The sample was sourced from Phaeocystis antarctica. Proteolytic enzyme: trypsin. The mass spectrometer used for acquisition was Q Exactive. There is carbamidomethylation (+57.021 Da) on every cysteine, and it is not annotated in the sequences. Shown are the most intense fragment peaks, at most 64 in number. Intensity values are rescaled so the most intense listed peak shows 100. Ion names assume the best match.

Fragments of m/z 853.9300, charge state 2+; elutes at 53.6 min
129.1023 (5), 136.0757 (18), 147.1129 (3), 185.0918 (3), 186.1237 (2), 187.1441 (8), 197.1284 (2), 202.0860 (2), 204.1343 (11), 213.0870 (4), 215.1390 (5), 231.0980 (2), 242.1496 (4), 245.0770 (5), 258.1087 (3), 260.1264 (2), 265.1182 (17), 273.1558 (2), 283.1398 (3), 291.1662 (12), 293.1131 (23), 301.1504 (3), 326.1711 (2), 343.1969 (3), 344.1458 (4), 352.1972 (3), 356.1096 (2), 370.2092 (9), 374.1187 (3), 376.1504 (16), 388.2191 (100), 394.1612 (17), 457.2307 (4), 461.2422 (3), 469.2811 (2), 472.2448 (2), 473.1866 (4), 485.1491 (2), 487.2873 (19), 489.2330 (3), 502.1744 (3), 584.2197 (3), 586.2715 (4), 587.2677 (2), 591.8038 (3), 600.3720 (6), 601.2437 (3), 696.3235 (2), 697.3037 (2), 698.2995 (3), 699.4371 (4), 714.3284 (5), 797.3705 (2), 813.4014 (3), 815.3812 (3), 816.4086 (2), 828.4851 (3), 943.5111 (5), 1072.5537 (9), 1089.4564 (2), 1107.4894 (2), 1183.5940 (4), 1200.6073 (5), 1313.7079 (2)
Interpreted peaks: 147.1129: y(1) | 204.1343: y(2) | 291.1662: y(3) | 388.2191: y(4) | 487.2873: y(5) | 600.3720: y(6) | 699.4371: y(7) | 828.4851: y(8) | 943.5111: y(9) | 1072.5537: y(10) | 1200.6073: y(11) | 293.1131: b(2) | 394.1612: b(3) | 1107.4894: b(9) | 129.1023: y(1)-H2O | 186.1237: y(2)-H2O | 273.1558: y(3)-H2O | 370.2092: y(4)-H2O | 469.2811: y(5)-H2O | 1183.5940: y(11)-NH3 | 591.8038: y(11)-H2O++ | 376.1504: b(3)-H2O | 489.2330: b(4)-H2O | 265.1182: a(2) | 185.0918: internal-PS | 187.1441: internal-TL-CO | 197.1284: internal-VP | 213.0870: internal-ET-H2O | 215.1390: internal-TL | 231.0980: internal-ET | 242.1496: internal-LQ | 245.0770: internal-ED | 258.1087: internal-QE | 343.1969: internal-TLQ | 344.1458: internal-DEV | 356.1096: internal-EDE-H2O | 374.1187: internal-EDE | 457.2307: internal-DEVI | 473.1866: internal-EDEV | 502.1744: internal-QEDE | 136.0757: imm. Y
Best hit: YETLQEDEVIVPSGK, confident
Mods: none
Share of listed intensity explained: 85%
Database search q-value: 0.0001
Protein: Plasma membrane ATPase (PANT1444_LOCUS19068, A0A7S0I0Q1)
Protein's organism: Phaeocystis antarctica